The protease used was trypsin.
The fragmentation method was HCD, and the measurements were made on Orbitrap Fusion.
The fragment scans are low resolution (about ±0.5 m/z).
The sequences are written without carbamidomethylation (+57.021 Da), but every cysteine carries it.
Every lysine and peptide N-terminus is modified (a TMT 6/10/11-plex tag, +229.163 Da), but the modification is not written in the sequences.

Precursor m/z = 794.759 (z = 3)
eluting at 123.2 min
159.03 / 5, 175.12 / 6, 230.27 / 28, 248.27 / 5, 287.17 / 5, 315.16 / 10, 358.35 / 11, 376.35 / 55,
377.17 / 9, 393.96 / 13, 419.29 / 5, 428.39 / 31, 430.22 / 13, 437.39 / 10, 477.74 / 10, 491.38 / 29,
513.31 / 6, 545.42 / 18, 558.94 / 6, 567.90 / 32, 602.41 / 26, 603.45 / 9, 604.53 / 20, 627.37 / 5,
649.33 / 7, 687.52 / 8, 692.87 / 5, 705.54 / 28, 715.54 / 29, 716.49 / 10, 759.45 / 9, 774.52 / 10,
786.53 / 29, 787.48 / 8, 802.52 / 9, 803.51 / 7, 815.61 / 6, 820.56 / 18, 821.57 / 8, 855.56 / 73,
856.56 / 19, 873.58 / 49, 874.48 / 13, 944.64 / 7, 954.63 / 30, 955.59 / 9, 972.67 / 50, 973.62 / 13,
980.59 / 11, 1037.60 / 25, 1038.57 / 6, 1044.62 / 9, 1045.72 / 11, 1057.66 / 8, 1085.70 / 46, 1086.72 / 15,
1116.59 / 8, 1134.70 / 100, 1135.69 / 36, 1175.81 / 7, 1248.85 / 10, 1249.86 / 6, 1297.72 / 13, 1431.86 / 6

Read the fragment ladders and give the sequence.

Converting the precursor at m/z 794.759 (3+) to neutral mass gives 2381.255 Da.

y series | from C-terminus | start H2O + H+ (19.018):
y1 376.35: +357.33 = K(+229.16)
y2 491.38: +115.03 = D
y3 604.53: +113.15 = L/I
y4 705.54: +101.01 = T
y5 820.56: +115.02 = D
y6 980.59: +160.03 = C(+57.02)
y7 1037.60: +57.01 = G
y8 1134.70: +97.10 = P
y9 1297.72: +163.02 = Y
MH+ exceeds the last y ion by 1084.54, corresponding to residues left unassigned

b-ion ladder, read starting at the N-terminus, from a single proton (1.007):
b2 430.22: +429.21 = possibly A + E, or L/I + S, or T + V, after taking off the terminal +229.16 (order not shown)
b3 545.42: +115.20 = D
b4 602.41: +56.99 = G
b5 715.54: +113.13 = L/I
b6 786.53: +70.99 = A
b7 873.58: +87.05 = S
b8 972.67: +99.09 = V
b9 1085.70: +113.03 = L/I
b10 1248.85: +163.15 = Y

Putting the steps together: {429.21}DGLASVLYPGCDTLDK. This is not a full sequence. I and L are not distinguished.

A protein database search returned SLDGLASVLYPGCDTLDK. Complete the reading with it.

[TMT6plex]-SL weighs 429.279, for the gap of 429.21.
Calculated mass 2381.255 Da; observed 2381.255 Da.

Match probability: 0.99
Peaks accounted for: y8 at 1134.70, b7-H2O at 855.56, y1 at 376.35, b8 at 972.67, b7 at 873.58, b9 at 1085.70, y8 isotope at 1135.69, y8(2+) at 567.90, b8-H2O at 954.63, b6 at 786.53, b5 at 715.54, y2 at 491.38, y4 at 705.54, b4 at 602.41, y7 at 1037.60, y3 at 604.53, b7-H2O isotope at 856.56, y5 at 820.56, b3 at 545.42, b9 isotope at 1086.72, b7 isotope at 874.48, b2 at 430.22, b8 isotope at 973.62, y9 at 1297.72, b6(2+) at 393.96, y1-H2O or b5(2+) at 358.35, y6 at 980.59, b7(2+) at 437.39, b5 isotope at 716.49, b10 at 1248.85, b8-H2O isotope at 955.59, b4 isotope at 603.45, y1 isotope at 377.17, y5-H2O at 802.52, y4-H2O or a5 at 687.52, b6 isotope at 787.48, y5 isotope at 821.57, y8-H2O at 1116.59, a8 at 944.64, y9(2+) at 649.33, y7 isotope at 1038.57, b10 isotope at 1249.86, b12-H2O(2+) at 692.87